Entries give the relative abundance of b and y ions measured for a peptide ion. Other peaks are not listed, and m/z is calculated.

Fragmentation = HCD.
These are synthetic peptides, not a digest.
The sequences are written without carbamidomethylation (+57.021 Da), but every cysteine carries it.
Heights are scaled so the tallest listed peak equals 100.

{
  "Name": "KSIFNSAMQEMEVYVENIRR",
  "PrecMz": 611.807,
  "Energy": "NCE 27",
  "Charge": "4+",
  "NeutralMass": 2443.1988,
  "mzs": [175.119,339.184,393.733,436.896,440.223,475.264,476.287,522.596,524.799,566.276,568.774,589.320,590.330,654.840,677.362,719.361,748.399,783.391,848.911,879.439,1136.541],
  "intensities": [22,8,5,6,6,17,6,8,22,15,6,56,21,82,20,98,58,100,55,18,6],
  "ion": ["y1","b6^2","y6^2","y10^3","b8^2","y7^2","b4","y12^3","y8^2","y13^3","b10^2","y9^2","b5","y10^2","b6","y11^2","b7","y12^2","y13^2","b8","b10"]
}

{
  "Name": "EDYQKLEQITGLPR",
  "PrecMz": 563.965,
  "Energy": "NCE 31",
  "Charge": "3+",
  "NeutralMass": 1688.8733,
  "mzs": [175.119,245.077,272.166,272.172,385.256,442.277,453.714,517.743,536.199,543.325,577.848,641.878,656.409,723.409,777.378,780.923,784.468,906.420,913.510,1026.594,1034.479,1154.689],
  "intensities": [3,5,20,20,6,49,1,1,2,100,12,3,26,8,3,5,9,5,6,6,8,1],
  "ion": ["y1","b2","y5^2","y2","y3","y4","b7^2","b8^2","b4","y5","y10^2","y11^2","y6","y12^2","b6","y13^2","y7","b7","y8","y9","b8","y10"]
}

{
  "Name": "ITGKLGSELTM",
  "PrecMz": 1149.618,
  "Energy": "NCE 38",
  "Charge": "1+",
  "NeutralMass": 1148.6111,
  "mzs": [215.139,251.106,272.160,400.255,513.340,570.361,657.393,786.436],
  "intensities": [94,10,10,91,100,20,12,11],
  "ion": ["b2","y2","b3","b4","b5","b6","b7","b8"]
}

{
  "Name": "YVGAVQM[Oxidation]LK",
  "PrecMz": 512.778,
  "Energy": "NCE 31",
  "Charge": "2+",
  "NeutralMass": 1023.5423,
  "mzs": [147.113,260.197,263.139,317.683,320.160,391.198,407.232,431.247,535.291,634.359,705.396,762.418,861.486],
  "intensities": [2,1,23,1,10,2,8,2,9,13,6,100,9],
  "ion": ["y1","y2","b2","y5^2","b3","b4","y3","y8^2","y4","y5","y6","y7","y8"]
}

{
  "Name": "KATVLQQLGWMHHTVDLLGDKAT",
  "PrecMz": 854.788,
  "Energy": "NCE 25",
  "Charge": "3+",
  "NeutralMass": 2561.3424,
  "mzs": [120.066,191.103,200.139,301.187,319.198,400.255,491.246,513.340,585.312,604.330,641.398,653.841,697.374,717.414,719.361,765.904,812.401,816.427,832.441,865.962,882.541,897.454,923.475,931.509,939.562,961.483,980.017,1025.512,1032.557,1036.559,1065.070,1082.054,1122.583,1131.589,1169.616,1182.112,1217.631],
  "intensities": [22,9,14,15,30,19,40,16,33,11,9,27,42,22,11,30,31,30,23,21,11,21,88,16,13,16,45,24,26,83,33,59,100,41,18,54,36],
  "ion": ["y1","y2","b2","b3","y3","b4","y5","b5","y11^2","y6","b6","y12^2","b12^2","y7","y13^2","b13^2","y14^2","b14^2","y8","b15^2","b8","y16^2","b16^2","y9","b9","y17^2","b17^2","y18^2","y10","b18^2","b19^2","y19^2","b20^2","y20^2","y11","y21^2","y22^2"]
}

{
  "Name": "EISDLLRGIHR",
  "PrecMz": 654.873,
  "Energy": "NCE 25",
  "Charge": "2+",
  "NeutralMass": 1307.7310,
  "mzs": [175.119,243.134,312.178,376.238,432.780,445.193,482.283,490.293,533.809,590.352,827.462,997.568,1134.627],
  "intensities": [74,4,5,4,100,4,9,5,6,53,5,5,51],
  "ion": ["y1","b2","y2","y6^2","y7^2","b4","y4","y8^2","y9^2","y10^2","b7","b9","b10"]
}

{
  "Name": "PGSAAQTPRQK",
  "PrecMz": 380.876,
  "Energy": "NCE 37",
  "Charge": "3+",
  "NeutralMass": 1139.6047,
  "mzs": [155.081,242.114,313.151,384.188,528.325,629.373,757.432,828.469],
  "intensities": [15,32,32,34,100,54,27,24],
  "ion": ["b2","b3","b4","b5","y4","y5","y6","y7"]
}

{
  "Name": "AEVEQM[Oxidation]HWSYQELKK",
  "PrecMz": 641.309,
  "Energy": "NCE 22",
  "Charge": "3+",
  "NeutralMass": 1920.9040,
  "mzs": [147.113,201.087,275.208,300.155,388.292,429.198,517.334,541.287,557.257,557.735,609.817,639.266,645.393,683.335,704.292,747.364,767.817,808.456,811.885,824.359,861.419,888.406,895.488,925.941],
  "intensities": [1,34,1,6,1,2,1,1,1,1,2,1,1,4,1,11,2,1,40,1,100,1,2,6],
  "ion": ["y1","b2","y2","b3","y3","b4","y4","y8^2","b5","b9^2","y9^2","b10^2","y5","y10^2","b6","y11^2","b12^2","y6","y12^2","b13^2","y13^2","b14^2","y7","y14^2"]
}

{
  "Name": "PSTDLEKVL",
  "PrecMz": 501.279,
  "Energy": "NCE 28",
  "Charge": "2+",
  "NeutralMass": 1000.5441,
  "mzs": [132.102,185.092,231.170,286.140,359.265,386.198,401.167,435.732,488.308,514.251,601.392,643.293,716.419,771.388,817.467,870.457,904.499],
  "intensities": [20,43,35,7,20,13,34,100,11,22,14,63,14,59,40,16,53],
  "ion": ["y1","b2","y2","b3","y3","b7^2","b4","b8^2","y4","b5","y5","b6","y6","b7","y7","b8","y8"]
}

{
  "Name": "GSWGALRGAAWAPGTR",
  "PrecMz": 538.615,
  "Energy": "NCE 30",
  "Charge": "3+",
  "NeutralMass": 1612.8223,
  "mzs": [145.061,175.119,215.624,251.143,276.167,333.188,344.182,430.241,501.278,521.781,557.283,578.323,592.802,613.841,642.352,687.357,728.384,735.392,758.394,856.442,886.453,927.480,1113.559,1184.596],
  "intensities": [3,3,17,2,1,4,1,41,15,3,1,10,2,15,100,8,1,28,6,3,2,10,2,3],
  "ion": ["b2","y1","y4^2","y5^2","y2","y3","y6^2","y4","y5","y10^2","b11^2","y11^2","b12^2","y12^2","y13^2","y6","b7","y14^2","y7","b9","y9","b10","b11","b12"]
}

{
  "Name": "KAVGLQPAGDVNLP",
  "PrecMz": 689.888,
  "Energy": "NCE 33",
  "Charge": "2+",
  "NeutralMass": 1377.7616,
  "mzs": [116.071,200.139,229.155,299.208,383.235,469.259,575.814,597.372,632.356,782.404,822.483,937.510,1036.579,1150.621,1263.706],
  "intensities": [100,20,25,8,4,9,6,69,16,4,7,54,28,50,9],
  "ion": ["y1","b2","y2","b3","b8^2","b10^2","b12^2","b6","b13^2","y8","b9","b10","b11","b12","b13"]
}

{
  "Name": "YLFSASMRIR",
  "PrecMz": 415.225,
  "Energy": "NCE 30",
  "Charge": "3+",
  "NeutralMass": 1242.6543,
  "mzs": [175.119,277.155,288.203,331.692,367.211,410.727,484.261,540.803,575.345,662.377,733.414,820.446],
  "intensities": [10,5,2,1,4,21,100,30,1,2,1,4],
  "ion": ["y1","b2","y2","y5^2","y6^2","y7^2","y8^2","y9^2","y4","y5","y6","y7"]
}

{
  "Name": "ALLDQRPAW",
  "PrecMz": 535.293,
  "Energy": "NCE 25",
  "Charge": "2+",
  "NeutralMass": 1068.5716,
  "mzs": [185.128,205.097,276.134,298.213,329.177,349.203,373.187,386.690,397.730,413.239,433.248,443.233,499.775,529.288,541.298,657.347,697.399,772.374,794.452,865.489,885.458,998.542],
  "intensities": [58,11,1,12,1,1,13,1,1,6,2,53,12,13,1,39,14,82,1,12,100,2],
  "ion": ["b2","y1","y2","b3","y5^2","b6^2","y3","y6^2","b7^2","b4","b8^2","y7^2","y8^2","y4","b5","y5","b6","y6","b7","b8","y7","y8"]
}